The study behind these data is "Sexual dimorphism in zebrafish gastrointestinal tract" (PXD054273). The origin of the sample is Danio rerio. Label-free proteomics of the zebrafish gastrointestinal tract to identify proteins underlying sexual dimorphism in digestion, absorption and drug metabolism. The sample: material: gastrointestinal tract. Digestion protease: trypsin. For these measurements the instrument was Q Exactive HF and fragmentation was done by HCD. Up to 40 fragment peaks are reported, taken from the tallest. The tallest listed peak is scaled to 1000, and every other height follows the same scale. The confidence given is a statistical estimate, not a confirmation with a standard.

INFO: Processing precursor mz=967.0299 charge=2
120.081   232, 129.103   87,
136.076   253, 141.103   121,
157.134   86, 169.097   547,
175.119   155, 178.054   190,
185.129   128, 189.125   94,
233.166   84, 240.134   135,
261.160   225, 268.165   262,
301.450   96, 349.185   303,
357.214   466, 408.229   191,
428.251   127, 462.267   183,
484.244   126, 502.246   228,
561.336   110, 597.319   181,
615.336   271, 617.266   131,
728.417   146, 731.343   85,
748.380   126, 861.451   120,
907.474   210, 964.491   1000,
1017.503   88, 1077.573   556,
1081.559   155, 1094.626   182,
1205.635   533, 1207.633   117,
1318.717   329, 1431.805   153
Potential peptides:
* AITSELLQLGC(cam)SVVISSR 90%
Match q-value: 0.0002 | Protein match: Peroxisomal trans-2-enoyl-CoA reductase (pecr, Q567C7) | Protein's organism: Danio rerio | Precursor neutral mass: 1932.045 Da | Residues the ladder does not order: A1-I2, T3-E5, C11-V13
Fragment matches: 157.134 a2; 175.119 y1; 185.129 b2; 268.165 b3-H2O; 349.185 y3; 462.267 y4; 484.244 b5-H2O; 502.246 b5; 561.336 y5; 597.319 b6-H2O; 615.336 b6; 728.417 b7; 907.474 y8; 964.491 y9; 1077.573 y10; 1205.635 y11; 1318.717 y12; 1431.805 y13